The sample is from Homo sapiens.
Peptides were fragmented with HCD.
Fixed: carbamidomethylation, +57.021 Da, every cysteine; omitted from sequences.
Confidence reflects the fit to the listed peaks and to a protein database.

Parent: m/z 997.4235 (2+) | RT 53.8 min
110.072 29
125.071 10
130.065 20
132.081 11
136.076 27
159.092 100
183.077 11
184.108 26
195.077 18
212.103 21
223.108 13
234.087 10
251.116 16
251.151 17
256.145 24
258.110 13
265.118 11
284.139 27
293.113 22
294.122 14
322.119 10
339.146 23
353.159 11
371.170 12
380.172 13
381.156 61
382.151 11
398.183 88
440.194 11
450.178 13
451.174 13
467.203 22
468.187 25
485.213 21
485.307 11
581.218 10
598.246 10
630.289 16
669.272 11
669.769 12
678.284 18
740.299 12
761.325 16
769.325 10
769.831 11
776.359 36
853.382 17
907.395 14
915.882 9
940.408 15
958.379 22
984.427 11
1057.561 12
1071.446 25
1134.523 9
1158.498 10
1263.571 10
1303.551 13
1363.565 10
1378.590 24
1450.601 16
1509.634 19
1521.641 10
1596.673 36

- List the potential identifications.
  NPWSMDENLMHISYEAG
Confidence: almost certain
Lower-ranked matches: none found

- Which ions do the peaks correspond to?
  - 110.072: imm. H
- 136.076: imm. Y
- 159.092: imm. W
- 184.108: a2
- 195.077: b2-NH3
- 212.103: b2
- 251.151: internal HI
- 256.145: internal PW-CO
- 258.110: y3-H2O
- 265.118: internal YE-CO
- 284.139: internal PW
- 293.113: internal YE
- 353.159: internal PWS-H2O
- 371.170: internal PWS
- 380.172: b3-H2O
- 381.156: b3-NH3
- 398.183: b3
- 467.203: b4-H2O
- 468.187: b4-NH3
- 485.213: b4
- 598.246: b5-H2O
- 669.272: b11-H2O²⁺
- 669.769: b11-NH3²⁺
- 678.284: b11²⁺
- 769.325: b13-H2O²⁺
- 769.831: b13-NH3²⁺
- 776.359: y7
- 907.395: y8
- 915.882: b15-NH3²⁺
- 940.408: y16²⁺
- 1134.523: y10
- 1263.571: y11
- 1378.590: y12
- 1450.601: b12-H2O
- 1509.634: y13
- 1596.673: y14

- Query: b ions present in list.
  b2, b3, b4 and b11.

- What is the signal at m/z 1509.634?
  Assignment for m/z 1509.634: y13, i.e. the last 13 residues (MDENLMHISYEAG), charge 1+.